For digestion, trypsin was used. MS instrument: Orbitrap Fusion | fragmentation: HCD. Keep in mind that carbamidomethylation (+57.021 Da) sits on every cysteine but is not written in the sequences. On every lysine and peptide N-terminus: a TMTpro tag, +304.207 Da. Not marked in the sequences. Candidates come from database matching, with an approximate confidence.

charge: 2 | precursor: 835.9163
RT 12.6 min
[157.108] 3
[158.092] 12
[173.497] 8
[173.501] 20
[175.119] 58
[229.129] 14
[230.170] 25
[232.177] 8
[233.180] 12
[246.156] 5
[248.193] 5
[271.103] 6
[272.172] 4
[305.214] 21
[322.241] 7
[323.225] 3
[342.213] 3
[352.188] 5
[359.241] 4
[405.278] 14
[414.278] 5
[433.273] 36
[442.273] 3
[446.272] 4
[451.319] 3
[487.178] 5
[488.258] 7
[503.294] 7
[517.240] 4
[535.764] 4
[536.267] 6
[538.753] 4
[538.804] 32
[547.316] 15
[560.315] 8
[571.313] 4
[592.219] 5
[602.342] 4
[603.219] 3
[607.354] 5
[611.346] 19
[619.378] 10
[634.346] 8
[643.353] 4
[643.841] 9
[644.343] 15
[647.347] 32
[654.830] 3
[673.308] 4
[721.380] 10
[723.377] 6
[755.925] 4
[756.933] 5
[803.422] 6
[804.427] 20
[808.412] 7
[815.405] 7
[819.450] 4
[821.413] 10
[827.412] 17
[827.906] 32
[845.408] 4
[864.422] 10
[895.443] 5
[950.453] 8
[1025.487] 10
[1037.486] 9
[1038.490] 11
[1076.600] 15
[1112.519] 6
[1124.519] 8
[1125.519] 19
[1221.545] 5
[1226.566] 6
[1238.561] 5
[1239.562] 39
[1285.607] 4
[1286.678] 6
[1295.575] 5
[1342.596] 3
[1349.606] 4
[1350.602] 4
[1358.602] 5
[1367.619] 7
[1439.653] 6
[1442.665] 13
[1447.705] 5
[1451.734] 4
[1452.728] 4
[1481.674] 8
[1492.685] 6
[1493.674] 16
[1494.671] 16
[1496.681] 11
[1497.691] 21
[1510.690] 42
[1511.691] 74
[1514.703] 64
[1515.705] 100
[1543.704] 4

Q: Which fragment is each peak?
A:
m/z 175.119: y1 +R
m/z 246.156: y2 +A
m/z 359.241: y3 +I
m/z 446.272: y4 +S
m/z 503.294: y5 +G
m/z 560.315: y6 +G
m/z 647.347: y7 +S
m/z 950.453: y10 +SSE
m/z 1037.486: y11 +S
m/z 1124.519: y12 +S
m/z 1238.561: y13 +N
m/z 433.273: b1 +Q
m/z 547.316: b2 +N
m/z 634.346: b3 +S
m/z 721.380: b4 +S
m/z 808.412: b5 +S
m/z 895.443: b6 +S
m/z 157.108: y1-H2O
m/z 158.092: y1-NH3
m/z 229.129: y2-NH3
m/z 342.213: y3-NH3
m/z 845.408: y9-H2O
m/z 1221.545: y13-NH3
m/z 1295.575: b11-NH3
m/z 405.278: a1
m/z 305.214: cleaved tag
m/z 1038.490: y11 M+1

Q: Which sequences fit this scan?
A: QNSSSSESGGSIAR (confident, 99%)

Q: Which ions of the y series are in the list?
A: y1, y2, y3, y4, y5, y6, y7, y10, y11, y12 and y13.

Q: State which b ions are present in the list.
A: b1, b2, b3, b4, b5 and b6.

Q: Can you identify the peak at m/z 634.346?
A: m/z 634.346: b3, the first 3 residues (QNS), charge 1+.

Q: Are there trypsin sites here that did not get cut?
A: It has none.